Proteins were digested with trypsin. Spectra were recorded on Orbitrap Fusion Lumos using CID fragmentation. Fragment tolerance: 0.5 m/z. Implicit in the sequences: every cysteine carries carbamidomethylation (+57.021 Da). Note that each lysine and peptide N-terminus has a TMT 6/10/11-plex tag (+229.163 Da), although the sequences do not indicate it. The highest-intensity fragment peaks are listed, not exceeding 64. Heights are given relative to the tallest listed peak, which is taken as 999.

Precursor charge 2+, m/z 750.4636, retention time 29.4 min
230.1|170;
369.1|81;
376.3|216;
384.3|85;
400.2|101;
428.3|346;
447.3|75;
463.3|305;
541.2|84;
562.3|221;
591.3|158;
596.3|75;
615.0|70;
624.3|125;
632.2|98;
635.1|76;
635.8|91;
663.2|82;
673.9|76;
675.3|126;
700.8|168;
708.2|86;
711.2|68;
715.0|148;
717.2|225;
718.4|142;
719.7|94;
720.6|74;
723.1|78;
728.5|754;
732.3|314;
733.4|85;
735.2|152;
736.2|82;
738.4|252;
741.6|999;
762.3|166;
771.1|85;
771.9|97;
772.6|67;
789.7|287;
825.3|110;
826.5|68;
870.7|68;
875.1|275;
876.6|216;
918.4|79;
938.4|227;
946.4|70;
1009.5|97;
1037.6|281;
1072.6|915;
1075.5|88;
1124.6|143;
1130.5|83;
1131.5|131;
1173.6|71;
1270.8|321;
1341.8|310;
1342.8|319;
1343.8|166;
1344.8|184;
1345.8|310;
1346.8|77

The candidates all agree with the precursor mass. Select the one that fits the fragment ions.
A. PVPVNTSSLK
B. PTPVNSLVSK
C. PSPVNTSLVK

PTPVNSLVSK (B). Ion types: b and y; matched: 5 for A, 15 for B and 5 for C.

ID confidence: 99%
Matched peaks: 376.3 is y1, 400.2 is a2, 428.3 is b2, 463.3 is y2, 562.3 is y3, 596.3 is a4, 624.3 is b4, 675.3 is y4, 738.4 is b5, 741.6 is precursor-H2O(2+), 762.3 is y5, 825.3 is b6, 826.5 is b6+i, 876.6 is y6, 938.4 is b7, 1037.6 is b8, 1072.6 is y8, 1124.6 is b9, 1173.6 is y9